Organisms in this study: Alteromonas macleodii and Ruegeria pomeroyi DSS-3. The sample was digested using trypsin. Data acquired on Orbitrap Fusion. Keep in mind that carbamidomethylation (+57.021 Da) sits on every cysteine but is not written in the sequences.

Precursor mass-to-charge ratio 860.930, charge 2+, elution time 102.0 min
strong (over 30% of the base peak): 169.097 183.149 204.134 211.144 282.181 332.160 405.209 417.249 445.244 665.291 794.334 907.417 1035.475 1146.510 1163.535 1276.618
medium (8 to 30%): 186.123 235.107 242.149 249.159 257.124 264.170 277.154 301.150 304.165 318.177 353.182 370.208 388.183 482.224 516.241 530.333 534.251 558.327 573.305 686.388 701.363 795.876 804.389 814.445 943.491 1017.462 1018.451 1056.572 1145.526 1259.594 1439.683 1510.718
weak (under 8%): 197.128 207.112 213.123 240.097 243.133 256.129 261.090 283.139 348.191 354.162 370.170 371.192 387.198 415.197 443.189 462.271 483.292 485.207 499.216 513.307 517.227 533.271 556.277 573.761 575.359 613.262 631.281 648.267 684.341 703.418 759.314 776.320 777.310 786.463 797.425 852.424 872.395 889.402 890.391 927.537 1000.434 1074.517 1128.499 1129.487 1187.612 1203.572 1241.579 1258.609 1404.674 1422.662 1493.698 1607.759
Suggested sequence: LPAYLQQLEMESNGK, 99%
Elemental formula: C75H121N19O25S
Intensity explained: 90%
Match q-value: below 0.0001
Protein's organism: Ruegeria pomeroyi
Measured neutral mass: 1719.845 Da
Assignments: 169.097 (internal PA); 183.149 (a2); 186.123 (y2-H2O); 204.134 (y2); 207.112 (internal AY-CO); 211.144 (b2); 235.107 (internal AY); 242.149 (internal LQ); 243.133 (internal LE); 249.159 (internal YL-CO); 257.124 (internal QQ); 261.090 (internal EM); 264.170 (b3-H2O); 277.154 (internal YL); 282.181 (b3); 301.150 (y3-NH3); 318.177 (y3); 332.160 (internal PAY); 348.191 (internal AYL); 353.182 (internal QLE-H2O); 370.208 (internal LQQ); 371.192 (internal QLE); 387.198 (y4-H2O); 388.183 (y4-NH3); 405.209 (y4); 417.249 (a4); 445.244 (b4); 483.292 (internal LQQL); 516.241 (y5-H2O); 517.227 (y5-NH3); 530.333 (a5); 533.271 (internal YLQQ); 534.251 (y5); 558.327 (b5); 573.305 (internal PAYLQ); 573.761 (y10-NH3^2+); 648.267 (y6-NH3); 665.291 (y6); 686.388 (b6); 701.363 (internal PAYLQQ); 776.320 (y7-H2O); 777.310 (y7-NH3); 794.334 (y7); 795.876 (y14-NH3^2+); 797.425 (b7-NH3); 804.389 (y14^2+); 814.445 (b7); 852.424 (precursor-NH3^2+); 889.402 (y8-H2O); 890.391 (y8-NH3); 907.417 (y8); 927.537 (b8); 1017.462 (y9-H2O); 1018.451 (y9-NH3); 1035.475 (y9); 1056.572 (b9); 1145.526 (y10-H2O); 1146.510 (y10-NH3); 1163.535 (y10); 1187.612 (b10); 1258.609 (y11-H2O); 1259.594 (y11-NH3); 1276.618 (y11); 1422.662 (y12-NH3); 1439.683 (y12); 1493.698 (y13-NH3); 1510.718 (y13); 1607.759 (y14)